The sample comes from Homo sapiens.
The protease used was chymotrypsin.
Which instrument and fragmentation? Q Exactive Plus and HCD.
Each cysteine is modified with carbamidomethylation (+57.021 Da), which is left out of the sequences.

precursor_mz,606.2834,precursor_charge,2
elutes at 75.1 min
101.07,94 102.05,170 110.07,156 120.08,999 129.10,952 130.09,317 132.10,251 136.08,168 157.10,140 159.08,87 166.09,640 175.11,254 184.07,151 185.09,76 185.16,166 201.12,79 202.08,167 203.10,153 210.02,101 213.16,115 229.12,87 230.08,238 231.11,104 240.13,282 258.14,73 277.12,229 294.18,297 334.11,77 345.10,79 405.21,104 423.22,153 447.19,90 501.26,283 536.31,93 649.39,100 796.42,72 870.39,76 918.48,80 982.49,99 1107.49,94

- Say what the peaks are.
  166.09 [y1]; 294.18 [y2]; 423.22 [y3]; 536.31 [y4]; 649.39 [y5]; 982.49 [y8]; 230.08 [b2]; 345.10 [b3]; 405.21 [y3-H2O]; 202.08 [a2]; 334.11 [int DAM(ox)]; 447.19 [int DAM(ox)L]; 102.05 [Imm-E]; 120.08 [Imm-F]

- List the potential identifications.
  * NDDAM(ox)LIEKF	99%

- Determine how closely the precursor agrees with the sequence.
  The computed m/z is 606.2843; the error is therefore -1.4 ppm.

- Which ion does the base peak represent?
  m/z 120.08, ion Imm-F, the immonium ion of phenylalanine.

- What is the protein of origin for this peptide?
  Methylcrotonoyl-CoA carboxylase subunit alpha, mitochondrial (MCCC1, Q96RQ3), residues 240 to 249.